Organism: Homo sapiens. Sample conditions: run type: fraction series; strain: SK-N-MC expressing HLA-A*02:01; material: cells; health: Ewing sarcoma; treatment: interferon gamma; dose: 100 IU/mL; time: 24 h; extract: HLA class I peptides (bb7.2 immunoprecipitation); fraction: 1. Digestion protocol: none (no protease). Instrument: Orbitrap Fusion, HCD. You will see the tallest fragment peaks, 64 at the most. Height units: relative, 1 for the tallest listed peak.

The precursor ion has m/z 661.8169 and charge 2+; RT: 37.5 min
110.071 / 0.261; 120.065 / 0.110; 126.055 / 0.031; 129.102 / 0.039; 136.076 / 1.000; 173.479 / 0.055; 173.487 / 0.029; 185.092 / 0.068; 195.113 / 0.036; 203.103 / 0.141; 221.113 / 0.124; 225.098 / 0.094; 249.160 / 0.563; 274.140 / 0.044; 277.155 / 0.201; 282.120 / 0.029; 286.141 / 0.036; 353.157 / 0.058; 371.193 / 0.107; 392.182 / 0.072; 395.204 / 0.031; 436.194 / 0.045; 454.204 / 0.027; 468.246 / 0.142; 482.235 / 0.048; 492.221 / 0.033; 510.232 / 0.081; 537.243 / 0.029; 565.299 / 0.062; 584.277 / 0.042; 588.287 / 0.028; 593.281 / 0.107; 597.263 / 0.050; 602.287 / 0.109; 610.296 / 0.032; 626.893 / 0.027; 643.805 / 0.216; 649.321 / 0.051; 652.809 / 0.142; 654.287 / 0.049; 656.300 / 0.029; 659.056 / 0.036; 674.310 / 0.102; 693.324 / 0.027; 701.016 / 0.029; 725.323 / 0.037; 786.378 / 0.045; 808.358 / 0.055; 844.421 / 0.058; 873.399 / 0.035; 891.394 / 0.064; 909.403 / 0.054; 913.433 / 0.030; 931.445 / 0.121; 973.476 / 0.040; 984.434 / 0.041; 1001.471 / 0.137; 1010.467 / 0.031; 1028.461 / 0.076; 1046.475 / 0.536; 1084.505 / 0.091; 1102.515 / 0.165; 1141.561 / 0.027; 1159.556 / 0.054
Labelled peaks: y1 at 120.065, y2 at 221.113, y7 at 674.310, y9 at 844.421, y10 at 931.445, y11 at 1046.475, y12 at 1159.556, b2 at 277.155, b3 at 392.182, b6 at 649.321, b7 at 786.378, b8 at 873.399, b10 at 1001.471, b11 at 1102.515, b12++ at 602.287, y2-H2O at 203.103, y7-H2O at 656.300, y10-H2O at 913.433, y11-H2O at 1028.461, y12-H2O at 1141.561, b11-H2O at 1084.505, b12-H2O++ at 593.281, a2 at 249.160, a10 at 973.476, prec-H2O++ at 652.809, internal-HS at 225.098, internal-ATT at 274.140, internal-HSG at 282.120, internal-HSGA at 353.157, internal-SGIH at 395.204, immonium H at 110.071, immonium Y at 136.076
ID: YLDSGIHSGATTT - 0.99
Molecular formula: C56H87N15O22
Monoisotopic mass: 1321.6150 Da
Precursor error: +3.2 ppm
Intensity explained: 74%
Cleavages seen: 10 of 12
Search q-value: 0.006
Protein match: Catenin beta-1 (CTNNB1, P35222)
Protein positions: 30-42
Precursor neutral mass: 1321.619 Da
Order not shown by the fragments: G5-I6, G9-A10